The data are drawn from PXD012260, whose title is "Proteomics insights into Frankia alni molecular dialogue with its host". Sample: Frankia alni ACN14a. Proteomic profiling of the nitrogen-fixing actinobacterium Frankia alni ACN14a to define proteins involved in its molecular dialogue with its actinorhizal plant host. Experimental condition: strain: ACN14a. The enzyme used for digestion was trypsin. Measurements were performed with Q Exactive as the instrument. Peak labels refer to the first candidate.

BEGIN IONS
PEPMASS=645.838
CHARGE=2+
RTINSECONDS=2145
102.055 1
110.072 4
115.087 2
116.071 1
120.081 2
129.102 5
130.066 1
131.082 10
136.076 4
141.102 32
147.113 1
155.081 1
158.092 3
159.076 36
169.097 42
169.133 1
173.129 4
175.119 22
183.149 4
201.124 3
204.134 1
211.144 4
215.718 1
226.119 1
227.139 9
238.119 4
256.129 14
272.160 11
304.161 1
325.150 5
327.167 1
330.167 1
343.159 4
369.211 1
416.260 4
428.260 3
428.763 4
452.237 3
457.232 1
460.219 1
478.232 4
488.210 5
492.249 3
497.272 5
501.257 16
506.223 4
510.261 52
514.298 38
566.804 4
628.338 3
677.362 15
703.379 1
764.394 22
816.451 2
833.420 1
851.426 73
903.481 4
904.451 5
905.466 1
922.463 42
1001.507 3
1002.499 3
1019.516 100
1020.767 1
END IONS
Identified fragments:
* 102.055 = immonium E
* 131.082 = a2
* 136.076 = immonium Y
* 141.102 = int. PA-CO
* 158.092 = y1-NH3
* 159.076 = b2
* 169.097 = int. PA
* 175.119 = y1
* 183.149 = int. LP-CO
* 211.144 = int. LP
* 238.119 = int. PAS-H2O
* 256.129 = int. PAS
* 272.160 = b3
* 304.161 = y2
* 343.159 = int. PASS
* 369.211 = b4
* 497.272 = y4-NH3
* 501.257 = y9-H2O^2
* 506.223 = int. PASSY
* 510.261 = y9^2
* 514.298 = y4
* 566.804 = y10^2
* 677.362 = y5
* 764.394 = y6
* 833.420 = y7-H2O
* 851.426 = y7
* 904.451 = y8-H2O
* 922.463 = y8
* 1001.507 = y9-H2O
* 1019.516 = y9
Peptide call: SALPASSYPIER (confidence 99%)
Elemental formula: C57H91N15O19 | Calculated mass: 1289.6616 Da | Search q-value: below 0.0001 | Neutral mass: 1289.661 Da